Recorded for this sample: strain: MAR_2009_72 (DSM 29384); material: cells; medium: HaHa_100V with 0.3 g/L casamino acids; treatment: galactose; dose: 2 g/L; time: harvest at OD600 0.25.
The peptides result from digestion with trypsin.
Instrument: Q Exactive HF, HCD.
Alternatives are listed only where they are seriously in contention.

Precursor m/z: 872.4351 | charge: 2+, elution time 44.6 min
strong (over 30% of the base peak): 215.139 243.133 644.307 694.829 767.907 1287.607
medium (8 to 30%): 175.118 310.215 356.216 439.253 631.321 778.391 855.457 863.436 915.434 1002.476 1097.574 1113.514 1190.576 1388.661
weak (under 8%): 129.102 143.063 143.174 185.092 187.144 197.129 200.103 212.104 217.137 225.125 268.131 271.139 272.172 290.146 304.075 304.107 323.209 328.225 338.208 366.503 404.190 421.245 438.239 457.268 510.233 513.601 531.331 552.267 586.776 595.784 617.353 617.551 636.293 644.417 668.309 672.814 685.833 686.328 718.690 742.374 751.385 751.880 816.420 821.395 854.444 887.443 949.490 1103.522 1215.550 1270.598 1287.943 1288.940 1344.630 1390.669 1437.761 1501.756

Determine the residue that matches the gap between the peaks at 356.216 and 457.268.
The difference is 101.052, which corresponds to threonine (T), residue mass 101.048.

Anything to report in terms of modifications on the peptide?
The answer is no.

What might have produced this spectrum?
ELITPSTSHFNINDR [near certain, 99%]

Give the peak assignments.
y11 = 1287.607 | y11(2+) = 644.307 | b2 = 243.133 | a2 = 215.139 | y12(2+) = 694.829 | y12 = 1388.661 | y1 = 175.118 | b3 = 356.216 | b4-18 = 439.253 | y8 = 1002.476 | y7 = 915.434 | y6 = 778.391 | y5 = 631.321 | y10 = 1190.576 | precursor-18(2+) = 863.436 | b2-18 = 225.125 | b4 = 457.268 | b3-18 = 338.208 | y10(2+) = 595.784 | y9 = 1103.522 | y13(2+) isotope = 751.880 | y12-17(2+) = 686.328 | y13(2+) = 751.385 | y2 = 290.146 | y13 = 1501.756 | y3 = 404.190 | y13-18(2+) = 742.374 | y12-18(2+) = 685.833 | a3 = 328.225 | y11-17 = 1270.598 | int PSTSH = 510.233 | y9(2+) = 552.267 | y10-18(2+) = 586.776 | int PS = 185.092

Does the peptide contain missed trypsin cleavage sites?
No site was missed.

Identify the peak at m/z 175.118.
The ion y1 accounts for m/z 175.118: the last residue (R), charge 1+.

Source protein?
Phenylalanine--tRNA ligase beta subunit (pheT, A0ABY0UA74, Maribacter dokdonensis), residues 199 to 213.

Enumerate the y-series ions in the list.
y1, y2, y3, y5, y6, y7, y8, y9, y10, y11, y12 and y13.